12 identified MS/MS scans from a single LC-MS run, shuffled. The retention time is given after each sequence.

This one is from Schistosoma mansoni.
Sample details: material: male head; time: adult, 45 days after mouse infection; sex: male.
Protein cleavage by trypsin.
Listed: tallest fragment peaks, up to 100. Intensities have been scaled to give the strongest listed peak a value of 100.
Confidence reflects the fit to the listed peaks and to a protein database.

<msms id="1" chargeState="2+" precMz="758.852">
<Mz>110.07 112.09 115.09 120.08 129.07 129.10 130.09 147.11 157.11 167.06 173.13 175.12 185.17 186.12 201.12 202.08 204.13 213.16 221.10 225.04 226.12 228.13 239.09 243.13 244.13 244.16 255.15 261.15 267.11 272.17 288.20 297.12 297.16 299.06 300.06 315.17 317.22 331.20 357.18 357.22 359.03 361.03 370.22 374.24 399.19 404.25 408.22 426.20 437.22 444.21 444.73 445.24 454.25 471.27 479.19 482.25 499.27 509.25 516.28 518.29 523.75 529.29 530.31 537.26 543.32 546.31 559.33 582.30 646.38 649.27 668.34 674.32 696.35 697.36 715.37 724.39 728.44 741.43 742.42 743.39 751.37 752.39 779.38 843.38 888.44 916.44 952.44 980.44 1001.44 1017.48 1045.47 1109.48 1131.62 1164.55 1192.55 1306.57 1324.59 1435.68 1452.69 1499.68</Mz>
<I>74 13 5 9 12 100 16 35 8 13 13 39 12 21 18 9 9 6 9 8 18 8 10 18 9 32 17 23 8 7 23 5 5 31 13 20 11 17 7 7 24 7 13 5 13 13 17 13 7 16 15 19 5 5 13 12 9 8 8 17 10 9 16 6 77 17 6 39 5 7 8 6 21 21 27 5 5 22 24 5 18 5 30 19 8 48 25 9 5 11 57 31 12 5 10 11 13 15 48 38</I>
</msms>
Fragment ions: 147.11 (y1) | 261.15 (y2) | 408.22 (y3) | 537.26 (y4) | 674.32 (y5) | 370.22 (b3) | 582.30 (b5) | 696.35 (b6) | 843.38 (b7) | 980.44 (b8) | 1109.48 (b9) | 129.10 (y1-H2O) | 130.09 (y1-NH3) | 244.13 (y2-NH3) | 779.38 (b7-CH4SO) | 1192.55 (b10-CH4SO) | 186.12 (a2) | 668.34 (a6) | 952.44 (a8) | 110.07 (Imm-H) | 112.09 (Imm-R-NH3) | 120.08 (Imm-F)
Possible sequences:
1. NVRPDNM[Oxidation]HEFNK (confident, 99%)
Eluted at 15.8 min

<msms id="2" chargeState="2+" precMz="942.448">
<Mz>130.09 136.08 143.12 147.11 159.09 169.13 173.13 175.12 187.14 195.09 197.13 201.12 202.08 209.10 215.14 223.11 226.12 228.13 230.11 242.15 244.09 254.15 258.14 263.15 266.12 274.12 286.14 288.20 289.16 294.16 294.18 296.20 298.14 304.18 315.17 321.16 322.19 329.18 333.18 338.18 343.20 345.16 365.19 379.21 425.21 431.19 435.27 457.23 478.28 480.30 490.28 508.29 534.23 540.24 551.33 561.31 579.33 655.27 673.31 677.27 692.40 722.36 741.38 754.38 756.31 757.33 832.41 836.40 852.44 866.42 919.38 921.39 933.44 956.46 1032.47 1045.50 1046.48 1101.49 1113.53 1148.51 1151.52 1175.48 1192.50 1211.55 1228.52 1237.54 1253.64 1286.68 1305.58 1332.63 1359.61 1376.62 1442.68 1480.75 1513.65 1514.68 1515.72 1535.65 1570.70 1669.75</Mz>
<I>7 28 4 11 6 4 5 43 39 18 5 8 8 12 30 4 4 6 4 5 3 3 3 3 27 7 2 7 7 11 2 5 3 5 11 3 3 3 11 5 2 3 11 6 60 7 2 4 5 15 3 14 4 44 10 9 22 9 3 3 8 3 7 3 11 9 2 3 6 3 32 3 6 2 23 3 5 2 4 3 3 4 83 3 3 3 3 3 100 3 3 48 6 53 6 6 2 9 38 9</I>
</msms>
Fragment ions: 175.12 (y1) | 338.18 (y2) | 425.21 (y3) | 540.24 (y4) | 655.27 (y5) | 756.31 (y6) | 919.38 (y7) | 1032.47 (y8) | 1192.50 (y9) | 1305.58 (y10) | 1376.62 (y11) | 1513.65 (y12) | 757.33 (y12++) | 1570.70 (y13) | 1669.75 (y14) | 215.14 (b2) | 508.29 (b5) | 579.33 (b6) | 692.40 (b7) | 852.44 (b8) | 321.16 (y2-NH3) | 1175.48 (y9-NH3) | 1359.61 (y11-NH3) | 197.13 (b2-H2O) | 296.20 (b3-H2O) | 490.28 (b5-H2O) | 561.31 (b6-H2O) | 187.14 (a2) | 551.33 (a6) | 933.44 (precursor-H2O++) | 195.09 (int GH) | 209.10 (int HA) | 266.12 (int GHA) | 274.12 (int IC[Carbamidomethyl]) | 294.16 (int VGH) | 322.19 (int HAI) | 345.16 (int AIC[Carbamidomethyl]) | 365.19 (int VGHA) | 379.21 (int GHAI) | 136.08 (Imm-Y)
Possible sequences:
1. TLVGHAIC[Carbamidomethyl]LYTDDSYR (confident, 99%)
Eluted at 106.1 min

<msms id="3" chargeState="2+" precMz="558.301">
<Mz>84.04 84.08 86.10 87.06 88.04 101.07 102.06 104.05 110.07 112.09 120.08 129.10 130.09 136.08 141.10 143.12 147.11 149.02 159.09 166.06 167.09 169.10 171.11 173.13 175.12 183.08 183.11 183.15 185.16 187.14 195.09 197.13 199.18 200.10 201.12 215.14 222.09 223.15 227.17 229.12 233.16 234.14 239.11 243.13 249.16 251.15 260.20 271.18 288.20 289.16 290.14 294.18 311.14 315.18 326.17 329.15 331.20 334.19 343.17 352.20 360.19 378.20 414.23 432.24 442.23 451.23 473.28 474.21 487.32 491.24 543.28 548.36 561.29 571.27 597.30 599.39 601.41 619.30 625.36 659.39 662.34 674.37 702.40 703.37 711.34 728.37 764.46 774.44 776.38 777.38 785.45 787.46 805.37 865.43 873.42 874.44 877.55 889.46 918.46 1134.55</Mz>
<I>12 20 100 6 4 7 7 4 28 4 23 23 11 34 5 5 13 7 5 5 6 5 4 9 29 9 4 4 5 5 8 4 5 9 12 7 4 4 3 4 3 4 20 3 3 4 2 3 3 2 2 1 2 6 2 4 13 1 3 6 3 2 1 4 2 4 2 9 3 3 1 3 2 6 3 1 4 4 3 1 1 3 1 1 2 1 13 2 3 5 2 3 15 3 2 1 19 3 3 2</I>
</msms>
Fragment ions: 147.11 (y1) | 234.14 (y2) | 331.20 (y3) | 432.24 (y4) | 561.29 (y5) | 674.37 (y6) | 787.46 (y7) | 329.15 (b3) | 442.23 (b4) | 129.10 (y1-H2O) | 130.09 (y1-NH3) | 414.23 (y4-H2O) | 543.28 (y5-H2O) | 183.08 (b2-H2O) | 311.14 (b3-H2O) | 865.43 (b8-NH3) | 102.06 (a1) | 84.04 (Imm-E-H2O) | 84.08 (Imm-K-NH3) | 86.10 (Imm-L/I) | 101.07 (Imm-Q)
Possible sequences:
1. [Acetyl]-SAQLLETPSK (confident, 99%)
Eluted at 81.7 min

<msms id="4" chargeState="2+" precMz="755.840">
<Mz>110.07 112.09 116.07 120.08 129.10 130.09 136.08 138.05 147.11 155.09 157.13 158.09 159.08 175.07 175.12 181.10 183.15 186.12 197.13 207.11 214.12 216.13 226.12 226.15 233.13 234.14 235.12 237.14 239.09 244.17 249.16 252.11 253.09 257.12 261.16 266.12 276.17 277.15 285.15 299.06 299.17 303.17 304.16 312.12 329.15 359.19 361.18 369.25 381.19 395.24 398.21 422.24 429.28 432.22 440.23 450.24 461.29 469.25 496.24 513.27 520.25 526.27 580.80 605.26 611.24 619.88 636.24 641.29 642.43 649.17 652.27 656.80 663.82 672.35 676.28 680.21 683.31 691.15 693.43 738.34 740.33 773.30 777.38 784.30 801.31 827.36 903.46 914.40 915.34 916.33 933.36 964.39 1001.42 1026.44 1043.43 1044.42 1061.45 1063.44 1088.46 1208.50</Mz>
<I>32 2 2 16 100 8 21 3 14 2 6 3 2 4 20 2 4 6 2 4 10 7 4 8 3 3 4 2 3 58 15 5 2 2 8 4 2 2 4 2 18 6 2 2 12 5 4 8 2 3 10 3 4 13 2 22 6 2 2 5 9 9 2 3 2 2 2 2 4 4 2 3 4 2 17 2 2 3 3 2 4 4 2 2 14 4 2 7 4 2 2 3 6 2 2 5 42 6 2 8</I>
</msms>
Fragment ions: 147.11 (y1) | 261.16 (y2) | 398.21 (y3) | 469.25 (y4) | 526.27 (y5) | 641.29 (y6) | 964.39 (y8) | 1061.45 (y9) | 1208.50 (y10) | 175.07 (b2) | 303.17 (b3) | 450.24 (b4) | 129.10 (y1-H2O) | 130.09 (y1-NH3) | 381.19 (y3-NH3) | 784.30 (y7-NH3) | 1043.43 (y9-H2O) | 1044.42 (y9-NH3) | 285.15 (b3-H2O) | 432.22 (b4-H2O) | 422.24 (a4) | 266.12 (int GAH) | 110.07 (Imm-H) | 120.08 (Imm-F) | 136.08 (Imm-Y)
Possible sequences:
1. SSKFPYC[Carbamidomethyl]DGAHNK (confident, 99%)
Eluted at 18.8 min

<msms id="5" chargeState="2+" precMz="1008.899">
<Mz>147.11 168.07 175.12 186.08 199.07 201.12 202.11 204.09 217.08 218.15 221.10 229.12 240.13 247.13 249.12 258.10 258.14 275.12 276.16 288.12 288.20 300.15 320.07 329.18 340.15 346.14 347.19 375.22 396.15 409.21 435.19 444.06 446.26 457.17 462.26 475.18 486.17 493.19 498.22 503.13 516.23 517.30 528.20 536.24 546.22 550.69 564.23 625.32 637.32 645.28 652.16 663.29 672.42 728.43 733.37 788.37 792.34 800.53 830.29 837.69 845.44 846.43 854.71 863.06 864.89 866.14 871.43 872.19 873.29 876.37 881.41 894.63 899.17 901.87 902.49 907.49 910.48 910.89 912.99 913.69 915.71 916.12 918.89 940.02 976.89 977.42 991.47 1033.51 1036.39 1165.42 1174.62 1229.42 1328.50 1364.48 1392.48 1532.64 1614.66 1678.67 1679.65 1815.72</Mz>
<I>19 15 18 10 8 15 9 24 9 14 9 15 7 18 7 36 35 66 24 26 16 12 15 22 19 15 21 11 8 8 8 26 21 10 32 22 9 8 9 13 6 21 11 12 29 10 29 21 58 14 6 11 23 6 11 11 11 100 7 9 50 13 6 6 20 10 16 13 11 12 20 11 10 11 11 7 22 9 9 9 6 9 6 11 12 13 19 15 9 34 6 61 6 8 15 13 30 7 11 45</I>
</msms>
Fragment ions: 147.11 (y1) | 276.16 (y2) | 375.22 (y3) | 462.26 (y4) | 625.32 (y5) | 275.12 (b2) | 486.17 (b8++) | 550.69 (b9++) | 1229.42 (b10) | 1392.48 (b11) | 258.14 (y2-H2O) | 1678.67 (y14-CH4SO) | 1165.42 (b10-CH4SO) | 247.13 (a2) | 1364.48 (a11)
Possible sequences:
1. HHM[Oxidation]M[Oxidation]GETDEEYYSVEK (confident, 99%)
Eluted at 30.7 min

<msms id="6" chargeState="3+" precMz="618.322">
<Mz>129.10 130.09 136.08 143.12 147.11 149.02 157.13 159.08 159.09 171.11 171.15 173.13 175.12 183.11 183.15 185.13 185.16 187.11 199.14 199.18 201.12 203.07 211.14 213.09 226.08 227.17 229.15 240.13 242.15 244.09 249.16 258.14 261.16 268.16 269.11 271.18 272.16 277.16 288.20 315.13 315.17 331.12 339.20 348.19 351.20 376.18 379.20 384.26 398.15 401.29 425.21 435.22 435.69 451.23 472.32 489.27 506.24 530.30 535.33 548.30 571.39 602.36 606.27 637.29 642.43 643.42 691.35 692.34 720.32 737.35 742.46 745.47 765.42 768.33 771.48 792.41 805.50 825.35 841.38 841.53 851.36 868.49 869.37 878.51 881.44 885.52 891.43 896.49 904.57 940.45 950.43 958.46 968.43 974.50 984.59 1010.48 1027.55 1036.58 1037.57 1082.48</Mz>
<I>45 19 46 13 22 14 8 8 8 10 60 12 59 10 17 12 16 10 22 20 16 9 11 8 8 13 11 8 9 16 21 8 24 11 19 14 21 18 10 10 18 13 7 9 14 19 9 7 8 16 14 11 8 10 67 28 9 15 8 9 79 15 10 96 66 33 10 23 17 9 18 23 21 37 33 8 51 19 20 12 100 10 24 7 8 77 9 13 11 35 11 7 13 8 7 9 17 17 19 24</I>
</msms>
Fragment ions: 175.12 (y1) | 288.20 (y2) | 401.29 (y3) | 472.32 (y4) | 571.39 (y5) | 642.43 (y6) | 771.48 (y7) | 885.52 (y8) | 984.59 (y9) | 269.11 (b2) | 425.21 (b3) | 637.29 (b5) | 768.33 (b6) | 869.37 (b7) | 968.43 (b8) | 1082.48 (b9) | 606.27 (b10++) | 271.18 (y2-NH3) | 384.26 (y3-NH3) | 868.49 (y8-NH3) | 851.36 (b7-H2O) | 950.43 (b8-H2O) | 841.38 (a7) | 940.45 (a8) | 242.15 (int AVA) | 315.13 (int NEA) | 315.17 (int TVN) | 506.24 (int HRPD)
Possible sequences:
1. MHRPDMTVNEAVALLR (confident, 99%)
Eluted at 111.4 min

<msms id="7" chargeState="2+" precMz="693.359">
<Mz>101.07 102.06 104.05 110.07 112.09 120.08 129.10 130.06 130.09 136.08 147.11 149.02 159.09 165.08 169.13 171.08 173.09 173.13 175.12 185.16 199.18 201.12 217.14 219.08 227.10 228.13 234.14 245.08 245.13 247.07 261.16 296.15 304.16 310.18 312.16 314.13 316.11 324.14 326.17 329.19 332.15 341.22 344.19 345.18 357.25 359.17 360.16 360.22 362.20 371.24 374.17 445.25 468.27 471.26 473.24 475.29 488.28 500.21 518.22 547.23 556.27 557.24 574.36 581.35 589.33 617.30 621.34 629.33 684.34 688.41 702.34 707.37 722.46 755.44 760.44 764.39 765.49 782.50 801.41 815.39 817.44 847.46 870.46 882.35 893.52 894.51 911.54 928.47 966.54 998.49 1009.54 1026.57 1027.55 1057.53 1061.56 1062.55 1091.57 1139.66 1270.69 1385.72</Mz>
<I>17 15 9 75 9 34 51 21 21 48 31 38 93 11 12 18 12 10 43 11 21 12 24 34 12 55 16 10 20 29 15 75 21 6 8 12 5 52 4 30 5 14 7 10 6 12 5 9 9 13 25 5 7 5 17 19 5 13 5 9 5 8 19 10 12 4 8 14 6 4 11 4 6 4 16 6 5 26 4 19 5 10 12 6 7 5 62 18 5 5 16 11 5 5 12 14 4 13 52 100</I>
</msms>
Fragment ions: 175.12 (y1) | 329.19 (y3) | 782.50 (y7) | 911.54 (y8) | 1026.57 (y9) | 1139.66 (y10) | 1270.69 (y11) | 247.07 (b2) | 360.16 (b3) | 1057.53 (b9) | 312.16 (y3-NH3) | 468.27 (y4-NH3) | 581.35 (y5-NH3) | 893.52 (y8-H2O) | 894.51 (y8-NH3) | 1009.54 (y9-NH3) | 219.08 (a2) | 1385.72 (precursor) | 316.11 (int DEA) | 102.06 (Imm-E) | 104.05 (Imm-M) | 112.09 (Imm-R-NH3)
Possible sequences:
1. DMIDEALLRPGR (probable, 90%)
Eluted at 103.2 min

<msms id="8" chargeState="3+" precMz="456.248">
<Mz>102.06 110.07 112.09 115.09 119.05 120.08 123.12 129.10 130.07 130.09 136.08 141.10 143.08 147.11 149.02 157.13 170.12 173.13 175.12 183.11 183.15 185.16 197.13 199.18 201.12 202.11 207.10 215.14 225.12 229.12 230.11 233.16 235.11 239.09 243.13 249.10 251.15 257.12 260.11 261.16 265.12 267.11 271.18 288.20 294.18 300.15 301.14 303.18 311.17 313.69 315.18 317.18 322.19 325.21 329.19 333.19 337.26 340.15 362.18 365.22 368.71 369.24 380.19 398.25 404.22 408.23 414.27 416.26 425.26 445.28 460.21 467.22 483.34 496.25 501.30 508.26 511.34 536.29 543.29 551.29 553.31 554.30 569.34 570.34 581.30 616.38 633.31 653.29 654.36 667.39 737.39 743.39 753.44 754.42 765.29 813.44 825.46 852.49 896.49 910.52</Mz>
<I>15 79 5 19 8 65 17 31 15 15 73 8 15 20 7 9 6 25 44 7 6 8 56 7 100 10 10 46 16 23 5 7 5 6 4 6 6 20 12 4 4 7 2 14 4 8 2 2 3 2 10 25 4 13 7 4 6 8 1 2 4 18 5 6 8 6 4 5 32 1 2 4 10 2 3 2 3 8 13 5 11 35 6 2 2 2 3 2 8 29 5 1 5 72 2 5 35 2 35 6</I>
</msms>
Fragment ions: 175.12 (y1) | 288.20 (y2) | 425.26 (y3) | 554.30 (y4) | 667.39 (y5) | 754.42 (y6) | 825.46 (y7) | 896.49 (y8) | 243.13 (b2) | 813.44 (b8) | 271.18 (y2-NH3) | 408.23 (y3-NH3) | 536.29 (y4-H2O) | 737.39 (y6-NH3) | 368.71 (y6-H2O++) | 404.22 (y7-H2O++) | 225.12 (b2-H2O) | 340.15 (b3-H2O) | 102.06 (a1) | 215.14 (a2) | 230.11 (int AAS) | 300.15 (int DIA) | 362.18 (int LEH-H2O) | 380.19 (int LEH) | 467.22 (int SLEH) | 110.07 (Imm-H) | 112.09 (Imm-R-NH3)
Possible sequences:
1. EIDIAASLEHLR (confident, 99%)
Eluted at 117.3 min

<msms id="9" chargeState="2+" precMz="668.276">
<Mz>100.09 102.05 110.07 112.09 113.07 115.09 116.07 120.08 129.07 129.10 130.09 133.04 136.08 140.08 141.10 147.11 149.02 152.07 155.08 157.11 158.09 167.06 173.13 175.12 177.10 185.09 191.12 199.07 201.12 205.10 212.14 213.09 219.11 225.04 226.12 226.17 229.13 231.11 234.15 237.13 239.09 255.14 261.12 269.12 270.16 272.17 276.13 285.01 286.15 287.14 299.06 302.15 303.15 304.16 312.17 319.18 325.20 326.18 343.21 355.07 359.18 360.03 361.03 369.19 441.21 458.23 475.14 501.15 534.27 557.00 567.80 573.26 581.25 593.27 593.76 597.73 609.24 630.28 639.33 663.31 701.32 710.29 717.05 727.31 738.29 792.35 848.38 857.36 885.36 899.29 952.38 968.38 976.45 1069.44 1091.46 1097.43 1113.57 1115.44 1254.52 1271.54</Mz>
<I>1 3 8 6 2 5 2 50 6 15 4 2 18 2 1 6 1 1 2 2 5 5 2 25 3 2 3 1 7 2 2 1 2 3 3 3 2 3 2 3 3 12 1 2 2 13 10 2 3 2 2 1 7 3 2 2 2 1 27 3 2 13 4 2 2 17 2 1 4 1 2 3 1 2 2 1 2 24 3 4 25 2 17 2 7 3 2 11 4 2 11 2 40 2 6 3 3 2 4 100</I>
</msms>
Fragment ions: 175.12 (y1) | 304.16 (y2) | 727.31 (y5) | 609.24 (b4) | 738.29 (b5) | 885.36 (b6) | 157.11 (y1-H2O) | 158.09 (y1-NH3) | 286.15 (y2-H2O) | 287.14 (y2-NH3) | 581.25 (y4-NH3) | 663.31 (y5-CH4SO) | 710.29 (y5-NH3) | 792.35 (y6-CH4SO) | 952.38 (y7-CH4SO) | 303.15 (b2-NH3) | 1097.43 (b8-CH4SO) | 857.36 (a6) | 102.05 (Imm-E) | 112.09 (Imm-R-NH3) | 120.08 (Imm-F) | 133.04 (Imm-C(cam)) | 136.08 (Imm-Y)
Possible sequences:
1. YRC[Carbamidomethyl]EEFM[Oxidation]ER (confident, 99%)
Eluted at 25.4 min

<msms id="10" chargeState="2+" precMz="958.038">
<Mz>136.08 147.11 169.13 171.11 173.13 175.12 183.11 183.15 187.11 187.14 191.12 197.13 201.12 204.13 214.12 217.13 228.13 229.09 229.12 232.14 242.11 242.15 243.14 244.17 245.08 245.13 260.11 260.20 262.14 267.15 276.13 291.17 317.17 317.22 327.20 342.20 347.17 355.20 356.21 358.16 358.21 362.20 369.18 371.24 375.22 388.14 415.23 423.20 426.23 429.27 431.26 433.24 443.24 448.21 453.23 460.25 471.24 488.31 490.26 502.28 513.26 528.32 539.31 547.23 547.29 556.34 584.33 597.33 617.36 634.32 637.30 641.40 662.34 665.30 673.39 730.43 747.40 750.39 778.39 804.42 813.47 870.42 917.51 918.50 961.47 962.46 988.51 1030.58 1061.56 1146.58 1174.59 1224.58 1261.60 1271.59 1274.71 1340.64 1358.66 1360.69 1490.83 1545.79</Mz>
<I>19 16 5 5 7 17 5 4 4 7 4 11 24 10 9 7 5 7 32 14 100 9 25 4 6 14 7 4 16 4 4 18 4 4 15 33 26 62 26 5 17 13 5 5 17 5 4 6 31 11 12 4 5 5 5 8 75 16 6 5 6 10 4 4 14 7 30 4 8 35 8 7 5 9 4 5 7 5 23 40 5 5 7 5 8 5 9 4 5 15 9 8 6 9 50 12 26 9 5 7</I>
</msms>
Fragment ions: 147.11 (y1) | 204.13 (y2) | 291.17 (y3) | 362.20 (y4) | 433.24 (y5) | 490.26 (y6) | 547.29 (y7) | 634.32 (y8) | 747.40 (y9) | 804.42 (y10) | 917.51 (y11) | 1030.58 (y12) | 1274.71 (y14) | 242.11 (b2) | 355.20 (b3) | 426.23 (b4) | 513.26 (b5) | 187.11 (y2-NH3) | 415.23 (y5-H2O) | 214.12 (a2) | 327.20 (a3) | 358.21 (int PFL) | 431.26 (int FLIG) | 460.25 (int SKPF) | 528.32 (int PFLIG) | 641.40 (int PFLIGI)
Possible sequences:
1. [Acetyl]-AQIASKPFLIGISGGAASGK (confident, 99%)
Eluted at 137.2 min

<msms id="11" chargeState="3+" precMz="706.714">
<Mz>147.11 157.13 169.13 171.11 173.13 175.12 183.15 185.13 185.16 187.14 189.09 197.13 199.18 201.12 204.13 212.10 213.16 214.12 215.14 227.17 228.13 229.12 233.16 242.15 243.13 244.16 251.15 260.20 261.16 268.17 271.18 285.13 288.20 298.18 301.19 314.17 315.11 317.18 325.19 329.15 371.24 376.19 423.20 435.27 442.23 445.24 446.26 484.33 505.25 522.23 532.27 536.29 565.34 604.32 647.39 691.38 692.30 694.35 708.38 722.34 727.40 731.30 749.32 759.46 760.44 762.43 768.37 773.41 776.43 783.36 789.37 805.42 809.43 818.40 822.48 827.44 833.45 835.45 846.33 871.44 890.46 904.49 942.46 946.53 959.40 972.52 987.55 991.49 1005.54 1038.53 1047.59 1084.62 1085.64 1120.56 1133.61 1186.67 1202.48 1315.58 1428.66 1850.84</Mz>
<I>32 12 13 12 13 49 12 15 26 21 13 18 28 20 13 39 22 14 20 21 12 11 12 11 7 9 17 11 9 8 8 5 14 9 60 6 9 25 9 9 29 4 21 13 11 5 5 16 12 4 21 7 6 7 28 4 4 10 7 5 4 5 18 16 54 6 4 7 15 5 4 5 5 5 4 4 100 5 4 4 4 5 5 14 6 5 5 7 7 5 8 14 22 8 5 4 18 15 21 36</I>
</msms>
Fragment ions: 175.12 (y1) | 288.20 (y2) | 484.33 (y4) | 647.39 (y5) | 776.43 (y6) | 833.45 (y7) | 946.53 (y8) | 1047.59 (y9) | 185.13 (b2) | 314.17 (b3) | 442.23 (b4) | 727.40 (b7) | 271.18 (y2-NH3) | 773.41 (y14-H2O++) | 822.48 (b8-H2O) | 157.13 (a2) | 329.15 (int AEQ)
Possible sequences:
1. IAEQIATLC[Carbamidomethyl]ATLGEYPVIR (confident, 99%)
Eluted at 167.7 min

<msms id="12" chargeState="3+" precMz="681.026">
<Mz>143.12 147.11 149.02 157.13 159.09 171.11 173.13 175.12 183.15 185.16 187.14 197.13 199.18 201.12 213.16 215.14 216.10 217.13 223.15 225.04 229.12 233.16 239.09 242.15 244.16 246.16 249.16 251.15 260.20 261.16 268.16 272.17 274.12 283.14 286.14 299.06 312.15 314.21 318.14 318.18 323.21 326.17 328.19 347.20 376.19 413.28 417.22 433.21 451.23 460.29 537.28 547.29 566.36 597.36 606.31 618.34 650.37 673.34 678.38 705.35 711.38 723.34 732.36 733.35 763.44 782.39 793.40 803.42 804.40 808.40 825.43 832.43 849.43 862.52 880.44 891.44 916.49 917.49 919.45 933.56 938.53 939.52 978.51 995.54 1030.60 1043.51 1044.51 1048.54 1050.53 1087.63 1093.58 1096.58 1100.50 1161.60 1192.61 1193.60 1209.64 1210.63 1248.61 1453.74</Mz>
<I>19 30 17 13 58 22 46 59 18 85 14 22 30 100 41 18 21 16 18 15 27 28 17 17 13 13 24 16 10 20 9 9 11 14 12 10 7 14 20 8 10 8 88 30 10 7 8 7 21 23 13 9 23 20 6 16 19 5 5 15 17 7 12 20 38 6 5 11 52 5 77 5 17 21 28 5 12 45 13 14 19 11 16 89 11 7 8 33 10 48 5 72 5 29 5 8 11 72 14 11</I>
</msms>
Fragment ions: 175.12 (y1) | 246.16 (y2) | 347.20 (y3) | 460.29 (y4) | 597.36 (y5) | 711.38 (y6) | 825.43 (y7) | 938.53 (y8) | 995.54 (y9) | 1096.58 (y10) | 1210.63 (y11) | 1453.74 (y13) | 213.16 (b2) | 328.19 (b3) | 808.40 (y7-NH3) | 978.51 (y9-NH3) | 1192.61 (y11-H2O) | 1193.60 (y11-NH3) | 782.39 (b14-H2O++) | 185.16 (a2) | 318.18 (int IFG) | 376.19 (int DIF) | 433.21 (int DIFG) | 159.09 (Imm-W)
Possible sequences:
1. LVDIFGWNTGINNHITAR (confident, 99%)
Eluted at 143.1 min